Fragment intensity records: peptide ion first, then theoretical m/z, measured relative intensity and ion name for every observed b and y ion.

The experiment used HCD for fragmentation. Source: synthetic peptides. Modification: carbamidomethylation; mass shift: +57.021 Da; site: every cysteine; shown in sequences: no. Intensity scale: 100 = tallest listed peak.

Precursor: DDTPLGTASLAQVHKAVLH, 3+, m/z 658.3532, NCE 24
(156.077,18.84%)[y1] (231.061,18.84%)[b2] (269.161,2.90%)[y2] (332.109,18.84%)[b3] (429.162,1.45%)[b4]
(501.796,2.90%)[y9++] (542.246,2.90%)[b5] (601.854,4.35%)[y11++] (637.372,13.05%)[y12++] (687.896,13.05%)[y13++]
(704.420,2.90%)[y6] (716.407,52.19%)[y14++] (772.949,17.39%)[y15++] (821.475,100.00%)[y16++] (871.999,7.25%)[y17++]

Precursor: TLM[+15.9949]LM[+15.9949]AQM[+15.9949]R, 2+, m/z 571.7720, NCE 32
(175.119,40.99%)[y1] (215.139,56.01%)[b2] (261.129,38.99%)[y4++] (322.154,18.99%)[y2] (334.646,8.00%)[y5++]
(362.174,45.00%)[b3] (391.188,11.00%)[y6++] (450.213,26.00%)[y3] (464.706,46.00%)[y7++] (475.258,9.00%)[b4]
(521.250,100.00%)[y4] (622.294,4.00%)[b5] (668.285,75.00%)[y5] (781.370,93.99%)[y6] (928.405,52.98%)[y7]

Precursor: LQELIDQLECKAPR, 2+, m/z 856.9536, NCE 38
(175.119,11.00%)[y1] (242.150,100.00%)[b2] (272.172,34.01%)[y2] (343.209,27.00%)[y3] (371.193,100.00%)[b3]
(471.304,10.00%)[y4] (484.277,18.01%)[b4] (501.263,2.00%)[y8++] (558.777,6.00%)[y9++] (597.361,2.00%)[b5]
(615.319,4.00%)[y10++] (631.334,36.01%)[y5] (671.861,3.00%)[y11++] (712.388,3.00%)[b6] (736.382,3.00%)[y12++]
(760.377,32.01%)[y6] (873.461,28.00%)[y7] (1001.520,52.00%)[y8] (1116.547,85.99%)[y9] (1229.631,50.00%)[y10]
(1342.715,24.00%)[y11] (1471.757,28.00%)[y12]